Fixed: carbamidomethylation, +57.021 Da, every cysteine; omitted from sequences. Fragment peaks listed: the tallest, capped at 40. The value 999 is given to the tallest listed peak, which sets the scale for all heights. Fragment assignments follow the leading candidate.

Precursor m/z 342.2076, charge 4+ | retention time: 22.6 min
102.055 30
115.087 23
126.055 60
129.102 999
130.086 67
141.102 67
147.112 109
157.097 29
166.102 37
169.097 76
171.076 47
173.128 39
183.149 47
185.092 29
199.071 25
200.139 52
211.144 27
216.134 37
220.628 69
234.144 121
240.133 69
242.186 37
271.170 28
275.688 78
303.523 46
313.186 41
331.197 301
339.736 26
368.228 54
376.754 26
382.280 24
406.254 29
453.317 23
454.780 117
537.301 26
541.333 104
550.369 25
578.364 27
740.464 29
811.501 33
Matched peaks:
147.112,y1 +K
234.144,y2 +S
331.197,y3 +P
166.102,y3++
541.333,y5 +PL
271.170,y5++
740.464,y7 +AK
811.501,y8 +A
406.254,y8++
454.780,y9++ +P
303.523,y9+++
129.102,y1-H2O
130.086,y1-NH3
216.134,y2-H2O
313.186,y3-H2O
157.097,y3-H2O++
199.071,b2-H2O
220.628,b4-H2O++
537.301,b5-H2O
102.055,a1
141.102,internal-PA-CO
169.097,internal-PA
183.149,internal-PL-CO
185.092,internal-PS
200.139,internal-AK
211.144,internal-PL
240.133,internal-PAA
242.186,internal-LK
368.228,internal-KPAA
578.364,internal-PAAKPL
Sequence: ESLKPAAKPLPSK
Match probability: 0.99
Competing matches: none close
Chemical formula: C62H108N16O18
Theoretical neutral mass: 1364.8028 Da
Intensity explained: 88%
Bond coverage: 7 of 12
Organism: Homo sapiens

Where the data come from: The sample under study is from Homo sapiens. Sample details: method: strong cation exchange fractionation; extract: strong cation exchange peptide fraction; fraction: SCX fraction 5. Digestion of the proteins employed trypsin. Fragmentation = HCD.